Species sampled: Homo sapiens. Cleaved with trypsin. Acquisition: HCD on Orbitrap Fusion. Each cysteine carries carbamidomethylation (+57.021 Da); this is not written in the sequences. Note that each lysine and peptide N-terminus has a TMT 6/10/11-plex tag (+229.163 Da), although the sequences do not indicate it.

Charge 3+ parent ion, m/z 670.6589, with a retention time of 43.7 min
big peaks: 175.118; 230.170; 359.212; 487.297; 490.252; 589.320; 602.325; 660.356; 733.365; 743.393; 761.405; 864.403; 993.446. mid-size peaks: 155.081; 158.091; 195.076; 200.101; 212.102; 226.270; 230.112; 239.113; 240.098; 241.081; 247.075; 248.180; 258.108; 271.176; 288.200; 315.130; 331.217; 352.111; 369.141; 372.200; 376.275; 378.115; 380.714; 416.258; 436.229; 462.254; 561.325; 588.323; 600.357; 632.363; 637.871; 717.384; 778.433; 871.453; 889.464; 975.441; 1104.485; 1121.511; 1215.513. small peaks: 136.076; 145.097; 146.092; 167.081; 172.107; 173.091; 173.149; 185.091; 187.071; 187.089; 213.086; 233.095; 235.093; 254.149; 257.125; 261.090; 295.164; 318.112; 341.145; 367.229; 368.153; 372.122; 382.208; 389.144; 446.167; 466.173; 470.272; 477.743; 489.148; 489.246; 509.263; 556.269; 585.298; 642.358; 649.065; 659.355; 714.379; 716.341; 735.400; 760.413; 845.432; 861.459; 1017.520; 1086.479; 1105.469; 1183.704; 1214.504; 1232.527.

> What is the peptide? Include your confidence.
EMVATQQEMMDAQLR [high, 99%]

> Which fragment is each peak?
145.097 [int. AT-CO]; 155.081 [int. AT-H2O]; 158.091 [y1-NH3]; 172.107 [int. AQ-CO]; 173.091 [int. AT]; 175.118 [y1]; 187.071 [int. DA]; 200.101 [int. AQ]; 212.102 [int. TQ-H2O]; 230.112 [int. TQ]; 230.170 [whole tag]; 233.095 [int. EM-CO]; 240.098 [int. QE-H2O]; 247.075 [int. MD]; 257.125 [int. QQ]; 258.108 [int. QE]; 261.090 [int. EM]; 271.176 [y2-NH3]; 288.200 [y2]; 315.130 [int. DAQ]; 318.112 [int. MDA]; 331.217 [a1]; 359.212 [b1]; 378.115 [int. MMD]; 416.258 [y3]; 446.167 [int. MDAQ]; 462.254 [a2]; 470.272 [y4-NH3]; 487.297 [y4]; 490.252 [b2]; 561.325 [a3]; 585.298 [y5-NH3]; 589.320 [b3]; 602.325 [y5]; 632.363 [a4]; 660.356 [b4]; 716.341 [y6-NH3]; 733.365 [y6]; 743.393 [b5-H2O]; 761.405 [b5]; 864.403 [y7]; 871.453 [b6-H2O]; 889.464 [b6]; 975.441 [y8-H2O]; 993.446 [y8]; 1017.520 [b7]; 1104.485 [y9-NH3]; 1121.511 [y9]; 1232.527 [y10-NH3]

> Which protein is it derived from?
NADH dehydrogenase [ubiquinone] 1 beta subcomplex subunit 7 (NDUFB7, P17568), residues 38 to 52.